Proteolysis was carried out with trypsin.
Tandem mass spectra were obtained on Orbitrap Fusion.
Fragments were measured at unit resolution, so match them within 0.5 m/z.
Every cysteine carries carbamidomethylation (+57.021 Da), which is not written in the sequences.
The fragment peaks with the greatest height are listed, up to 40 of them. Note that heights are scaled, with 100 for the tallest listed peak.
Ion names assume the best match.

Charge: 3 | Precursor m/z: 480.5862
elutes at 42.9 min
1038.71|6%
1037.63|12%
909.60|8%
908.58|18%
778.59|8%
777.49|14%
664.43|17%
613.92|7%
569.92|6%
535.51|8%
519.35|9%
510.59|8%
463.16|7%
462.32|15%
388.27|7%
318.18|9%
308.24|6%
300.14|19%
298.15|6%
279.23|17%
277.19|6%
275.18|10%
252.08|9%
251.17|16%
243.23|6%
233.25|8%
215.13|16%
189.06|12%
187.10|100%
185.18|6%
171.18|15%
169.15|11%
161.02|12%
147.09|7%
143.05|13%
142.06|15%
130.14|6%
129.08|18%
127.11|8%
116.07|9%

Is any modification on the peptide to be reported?
No.

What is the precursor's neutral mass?
Neutral mass = 3 × (m/z − 1.00728) = 1438.737 Da.

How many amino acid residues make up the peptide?
A total of 12 residues.

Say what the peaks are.
147.09: y1 +K, 275.18: y2 +K, 388.27: y3 +L, 535.51: y4 +F, 664.43: y5 +E, 777.49: y6 +I, 908.58: y7 +M, 1037.63: y8 +E, 519.35: y8²⁺, 569.92: y9²⁺ +T, 215.13: b2 +DV, 129.08: y1-H2O, 187.10: a2, 778.59: y6+i, 909.60: y7+i, 1038.71: y8+i

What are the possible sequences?
DVSTEMIEFLKK
Certainty: confident
Alternative assignments: none